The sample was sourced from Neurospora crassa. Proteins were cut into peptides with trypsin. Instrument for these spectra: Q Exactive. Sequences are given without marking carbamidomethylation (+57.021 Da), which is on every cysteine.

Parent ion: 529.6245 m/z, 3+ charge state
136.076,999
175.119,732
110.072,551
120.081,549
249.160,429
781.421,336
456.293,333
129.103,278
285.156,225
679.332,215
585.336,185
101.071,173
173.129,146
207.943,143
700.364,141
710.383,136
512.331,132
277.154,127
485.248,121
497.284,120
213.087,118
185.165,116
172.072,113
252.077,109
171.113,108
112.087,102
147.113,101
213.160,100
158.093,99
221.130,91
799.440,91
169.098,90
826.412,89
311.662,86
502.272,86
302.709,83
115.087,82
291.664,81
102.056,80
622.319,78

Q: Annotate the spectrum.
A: y1 +R 175.119, y4 +PAL 456.293, y5 +E 585.336, y6 +D 700.364, b2 +NG 172.072, b3 +I 285.156, y1-NH3 158.093, y7-H2O 781.421, internal PA 169.098, internal GI 171.113, internal VI-CO 185.165, internal VI 213.160, internal IY-CO 249.160, internal IY 277.154, immonium Q 101.071, immonium E 102.056, immonium R-NH3 112.087, immonium Y 136.076

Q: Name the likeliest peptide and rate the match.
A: NGIYVIQVDEPALR
Reliability: 0.99

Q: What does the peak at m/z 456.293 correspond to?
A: The ion at m/z 456.293 is y4, corresponding to the last 4 residues (PALR), charge 1+.

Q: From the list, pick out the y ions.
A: y1, y4, y5 and y6.

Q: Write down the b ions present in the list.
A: b2 and b3.